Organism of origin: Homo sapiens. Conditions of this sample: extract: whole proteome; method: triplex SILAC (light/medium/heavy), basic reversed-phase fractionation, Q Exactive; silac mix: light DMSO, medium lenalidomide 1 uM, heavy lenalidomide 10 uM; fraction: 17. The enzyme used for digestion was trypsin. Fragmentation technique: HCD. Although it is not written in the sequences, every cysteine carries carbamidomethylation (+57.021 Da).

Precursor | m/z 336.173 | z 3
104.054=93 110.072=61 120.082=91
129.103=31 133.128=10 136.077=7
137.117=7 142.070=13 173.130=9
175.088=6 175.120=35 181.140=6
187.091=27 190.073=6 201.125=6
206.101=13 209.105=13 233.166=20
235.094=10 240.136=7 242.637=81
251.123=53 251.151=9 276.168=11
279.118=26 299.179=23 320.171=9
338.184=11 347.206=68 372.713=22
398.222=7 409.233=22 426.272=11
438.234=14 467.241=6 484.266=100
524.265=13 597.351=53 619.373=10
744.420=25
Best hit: MMFIHATR, firm
Mods: none
Molecular formula: C44H71N13O10S2
Cleavages seen: 7 of 7
Residues whose order the peaks leave open: none
Matched peaks: {"104.054": "M immonium", "110.072": "H immonium", "120.082": "F immonium", "175.120": "y_1", "209.105": "internal HA", "235.094": "a_2", "242.637": "y_4++", "251.123": "internal MF-CO", "251.151": "internal IH", "276.168": "y_2", "279.118": "internal MF", "299.179": "y_5++", "347.206": "y_3", "372.713": "y_6++", "398.222": "internal FIH", "438.234": "y_7++", "467.241": "y_4-NH3", "484.266": "y_4", "597.351": "y_5", "744.420": "y_6"}